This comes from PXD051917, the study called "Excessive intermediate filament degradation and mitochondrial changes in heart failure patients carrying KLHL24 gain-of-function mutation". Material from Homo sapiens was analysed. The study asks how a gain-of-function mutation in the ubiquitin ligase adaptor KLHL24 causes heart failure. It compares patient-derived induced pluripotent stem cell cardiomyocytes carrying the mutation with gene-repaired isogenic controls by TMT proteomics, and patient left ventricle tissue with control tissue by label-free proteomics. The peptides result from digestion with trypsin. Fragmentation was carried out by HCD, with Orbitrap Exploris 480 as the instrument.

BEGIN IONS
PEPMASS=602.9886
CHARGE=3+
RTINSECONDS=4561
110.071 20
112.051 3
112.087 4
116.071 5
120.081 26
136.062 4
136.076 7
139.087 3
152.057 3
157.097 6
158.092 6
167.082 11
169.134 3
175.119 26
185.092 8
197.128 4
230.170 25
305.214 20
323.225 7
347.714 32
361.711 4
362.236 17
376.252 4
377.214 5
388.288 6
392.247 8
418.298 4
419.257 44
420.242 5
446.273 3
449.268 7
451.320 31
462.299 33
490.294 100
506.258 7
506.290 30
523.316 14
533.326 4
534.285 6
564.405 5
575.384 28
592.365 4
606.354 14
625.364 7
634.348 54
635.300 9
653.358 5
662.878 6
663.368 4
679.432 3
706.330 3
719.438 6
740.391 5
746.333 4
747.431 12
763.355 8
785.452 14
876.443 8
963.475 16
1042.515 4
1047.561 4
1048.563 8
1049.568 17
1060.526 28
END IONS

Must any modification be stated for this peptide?
Yes, specifically a TMTpro tag on the N-terminus.

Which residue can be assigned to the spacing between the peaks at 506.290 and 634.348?
Between the peaks lies a gap of 128.058, matching glutamine (Q), for which the residue mass is 128.059.

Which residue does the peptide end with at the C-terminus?
R = arginine.

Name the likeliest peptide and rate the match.
[+304.2071]-SGGQLPSLQEETTR
Estimated confidence: high, 99%

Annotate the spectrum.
[(175.119, "y1 +R"), (377.214, "y3 +TT"), (506.258, "y4 +E"), (635.300, "y5 +E"), (763.355, "y6 +Q"), (876.443, "y7 +L"), (963.475, "y8 +S"), (1060.526, "y9 +P"), (392.247, "b1 +[+304.2071]-S"), (449.268, "b2 +G"), (506.290, "b3 +G"), (634.348, "b4 +Q"), (747.431, "b5 +L"), (158.092, "y1-NH3"), (746.333, "y6-NH3"), (1042.515, "y9-H2O"), (606.354, "a4"), (719.438, "a5"), (112.087, "imm. R-NH3"), (305.214, "cleaved tag")]

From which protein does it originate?
Protein FAM171A1 (FAM171A1, Q5VUB5), residues 824 to 837.

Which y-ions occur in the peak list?
y1, y3, y4, y5, y6, y7, y8 and y9.